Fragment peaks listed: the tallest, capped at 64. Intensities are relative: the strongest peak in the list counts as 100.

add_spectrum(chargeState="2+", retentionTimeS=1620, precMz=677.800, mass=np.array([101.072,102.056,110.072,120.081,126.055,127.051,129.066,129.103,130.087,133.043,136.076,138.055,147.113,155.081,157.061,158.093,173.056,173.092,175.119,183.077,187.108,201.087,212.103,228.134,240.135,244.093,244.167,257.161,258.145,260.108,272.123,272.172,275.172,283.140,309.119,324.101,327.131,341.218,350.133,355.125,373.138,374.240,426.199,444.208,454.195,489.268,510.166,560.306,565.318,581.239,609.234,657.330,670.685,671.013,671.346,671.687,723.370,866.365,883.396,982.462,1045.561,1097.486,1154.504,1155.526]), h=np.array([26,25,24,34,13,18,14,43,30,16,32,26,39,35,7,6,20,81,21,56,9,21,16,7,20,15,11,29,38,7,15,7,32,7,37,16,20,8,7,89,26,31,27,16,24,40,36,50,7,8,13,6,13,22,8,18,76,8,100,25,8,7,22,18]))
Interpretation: EAGDVC[+57.0215]YADVQK (0.99)
Theoretical neutral mass: 1353.5871 Da
Cleavages seen: 10 of 11
Precursor neutral mass: 1353.585 Da
Matched peaks:
m/z 147.11: y1+
m/z 275.17: y2+
m/z 374.24: y3+
m/z 489.27: y4+
m/z 560.31: y5+
m/z 723.37: y6+
m/z 883.40: y7+
m/z 982.46: y8+
m/z 1097.49: y9+
m/z 1154.50: y10+
m/z 201.09: b2+
m/z 373.14: b4+
m/z 129.10: y1-H2O+
m/z 130.09: y1-NH3+
m/z 257.16: y2-H2O+
m/z 258.15: y2-NH3+
m/z 866.37: y7-NH3+
m/z 183.08: b2-H2O+
m/z 355.13: b4-H2O+
m/z 454.20: b5-H2O+
m/z 102.06: a1+
m/z 173.09: a2+
m/z 129.07: internal AG
m/z 173.06: internal GD
m/z 228.13: internal VQ
m/z 244.09: internal AGD
m/z 260.11: internal VC[+57.0215]
m/z 272.12: internal GDV
m/z 324.10: internal C[+57.0215]Y
m/z 350.13: internal YAD
m/z 510.17: internal C[+57.0215]YAD
m/z 101.07: imm Q
m/z 133.04: imm C(cam)
m/z 136.08: imm Y

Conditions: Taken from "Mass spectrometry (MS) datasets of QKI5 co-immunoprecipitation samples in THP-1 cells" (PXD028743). The sample was prepared from Homo sapiens. Protease used: trypsin. Acquisition: HCD on Q Exactive.